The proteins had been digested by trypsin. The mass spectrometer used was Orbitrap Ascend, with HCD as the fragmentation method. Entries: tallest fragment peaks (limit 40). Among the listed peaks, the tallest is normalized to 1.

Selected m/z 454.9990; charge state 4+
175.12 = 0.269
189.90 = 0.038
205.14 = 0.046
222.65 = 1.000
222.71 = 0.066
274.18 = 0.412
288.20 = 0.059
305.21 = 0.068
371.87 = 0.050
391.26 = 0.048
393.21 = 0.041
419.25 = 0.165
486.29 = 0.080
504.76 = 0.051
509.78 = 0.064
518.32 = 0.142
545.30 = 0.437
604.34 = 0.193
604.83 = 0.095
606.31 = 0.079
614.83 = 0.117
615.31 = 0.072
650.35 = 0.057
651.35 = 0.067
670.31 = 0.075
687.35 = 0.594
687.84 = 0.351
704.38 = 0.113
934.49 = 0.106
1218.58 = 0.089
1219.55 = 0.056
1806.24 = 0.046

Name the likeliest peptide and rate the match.
[+304.2071]-NVADATRPEDLRR (secure, 98%)

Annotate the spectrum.
y(1) (175.12) | y(3)(2+) (222.65) | cleaved tag (305.21) | a(1) (391.26) | b(1) (419.25) | b(2) (518.32) | y(10)-17(2+) (606.31) | y(10)(2+) (614.83) | y(11)(2+) (650.35) | b(10)(2+) (687.35) | b(4) (704.38)

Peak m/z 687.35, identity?
The signal at m/z 687.35 is annotated b(10)(2+): the first 10 residues (NVADATRPED), charge 2+.